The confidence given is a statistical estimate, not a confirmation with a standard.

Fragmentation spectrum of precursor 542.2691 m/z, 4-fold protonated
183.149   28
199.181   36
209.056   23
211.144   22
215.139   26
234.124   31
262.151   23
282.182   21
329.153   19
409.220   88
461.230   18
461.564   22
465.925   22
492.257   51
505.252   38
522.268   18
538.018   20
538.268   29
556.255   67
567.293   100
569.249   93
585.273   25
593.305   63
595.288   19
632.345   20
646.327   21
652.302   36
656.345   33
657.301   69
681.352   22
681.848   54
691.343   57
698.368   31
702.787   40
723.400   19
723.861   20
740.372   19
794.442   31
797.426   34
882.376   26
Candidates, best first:
* GAGHM(ox)VPTDKPLAAFTM(ox)FSR (fairly confident)
PTMs: oxidation on M5 and oxidation on M17
Formula: C95H148N26O28S2
Matched intensity: 49%
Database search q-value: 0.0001
Order not shown by the fragments: G1-V6, P7-D9, K10-A13, S19-R20
Fragment matches:
y2	262.151
y3	409.220
y4	556.255
y5	657.301
y5++	329.153
b6	569.249
b9	882.376
b13++	646.327
b14++	681.848
y4-CH4SO	492.257
y5-CH4SO	593.305
y6-CH4SO	740.372
y12-H2O++	691.343
b6-CH4SO	505.252
int. PLA	282.182

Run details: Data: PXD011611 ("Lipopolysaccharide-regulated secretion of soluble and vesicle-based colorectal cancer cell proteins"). Source organism: Homo sapiens. The sample: health: colorectal cancer. Cleaved with trypsin. Tandem mass spectra were obtained on Q Exactive by means of HCD fragmentation.